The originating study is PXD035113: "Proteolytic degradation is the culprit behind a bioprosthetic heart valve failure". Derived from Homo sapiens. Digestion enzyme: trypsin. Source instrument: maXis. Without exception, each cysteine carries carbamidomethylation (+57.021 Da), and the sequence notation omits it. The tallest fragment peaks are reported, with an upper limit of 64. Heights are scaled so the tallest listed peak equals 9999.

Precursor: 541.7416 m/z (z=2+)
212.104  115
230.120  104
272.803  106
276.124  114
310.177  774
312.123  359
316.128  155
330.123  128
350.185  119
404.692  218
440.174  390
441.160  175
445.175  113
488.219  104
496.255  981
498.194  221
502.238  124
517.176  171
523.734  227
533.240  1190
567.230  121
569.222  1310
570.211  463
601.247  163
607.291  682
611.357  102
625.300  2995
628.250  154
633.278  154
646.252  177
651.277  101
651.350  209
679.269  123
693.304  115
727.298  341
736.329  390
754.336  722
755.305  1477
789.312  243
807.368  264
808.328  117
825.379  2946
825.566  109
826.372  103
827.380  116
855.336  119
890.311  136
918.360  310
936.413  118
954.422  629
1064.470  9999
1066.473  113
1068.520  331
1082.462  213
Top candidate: QEAEEWYK - 0.99
Modifications: none | Formula: C49H67N11O17 | Theoretical neutral mass: 1081.4716 Da | Share of listed intensity explained: 48% | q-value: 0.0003 | Neutral mass: 1081.469 Da | Termini: one end was not made by the enzyme | Residues whose order the peaks leave open: Y7-K8
Identified fragments: 625.300 -> y4; 825.379 -> y6; 755.305 -> b6-H2O; 569.222 -> b5-H2O; 496.255 -> y3; 310.177 -> y2; 754.336 -> y5; 607.291 -> y4-H2O; 954.422 -> y7; 570.211 -> b5-NH3; 440.174 -> b4-H2O; 736.329 -> y5-H2O; 312.123 -> b3-NH3; 918.360 -> b7-H2O; 807.368 -> y6-H2O; 441.160 -> b4-NH3; 316.128 -> internal-EW; 936.413 -> y7-H2O; 445.175 -> internal-EEW